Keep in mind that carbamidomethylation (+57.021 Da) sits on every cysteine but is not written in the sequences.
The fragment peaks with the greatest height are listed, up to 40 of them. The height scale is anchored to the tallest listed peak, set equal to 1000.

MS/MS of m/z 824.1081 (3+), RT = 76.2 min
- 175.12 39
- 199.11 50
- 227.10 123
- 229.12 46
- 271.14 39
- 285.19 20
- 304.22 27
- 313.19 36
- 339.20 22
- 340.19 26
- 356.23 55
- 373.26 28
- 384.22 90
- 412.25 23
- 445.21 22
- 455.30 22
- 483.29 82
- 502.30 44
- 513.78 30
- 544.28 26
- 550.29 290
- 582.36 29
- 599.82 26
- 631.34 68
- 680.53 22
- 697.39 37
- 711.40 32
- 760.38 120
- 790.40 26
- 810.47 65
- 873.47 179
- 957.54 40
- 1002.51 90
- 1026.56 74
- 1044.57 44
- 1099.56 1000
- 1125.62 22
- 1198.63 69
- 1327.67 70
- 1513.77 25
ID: AAAGLVVDLFSVEVPEIEEEVVR 99%
Monoisotopic mass: 2469.3003 Da | Backbone bonds with an ion: 18 of 22 | Organism: Synechocystis sp. | Residues whose order the peaks leave open: A1-G4
Ion assignments:
y1: 175.12
internal-PE-CO: 199.11
internal-PE: 227.10
internal-DL: 229.12
b4: 271.14
internal-AAGL: 313.19
internal-PEI: 340.19
y3-NH3: 356.23
y3: 373.26
b5: 384.22
a6: 455.30
b6: 483.29
y4: 502.30
y9++: 550.29
b7: 582.36
y10++: 599.82
y5: 631.34
b8: 697.39
y6: 760.38
b9: 810.47
y7: 873.47
b10: 957.54
y8: 1002.51
b11-H2O: 1026.56
b11: 1044.57
y9: 1099.56
b12-H2O: 1125.62
y10: 1198.63
y11: 1327.67
y13: 1513.77

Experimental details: In terms of species, the sample is from Synechocystis sp. PCC 6803 substr. GT-I. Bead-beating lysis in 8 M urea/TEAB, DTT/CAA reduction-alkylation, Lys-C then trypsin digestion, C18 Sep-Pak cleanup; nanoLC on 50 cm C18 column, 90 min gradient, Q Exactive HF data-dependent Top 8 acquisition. The sample: strain: PCC 6803 substrain GT-I; material: cells; medium: BG-11; setting: turbidostat photobioreactor, artificial day-night light regime, 7% CO2. Protease: trypsin. Instrument = Q Exactive HF; fragmentation = HCD.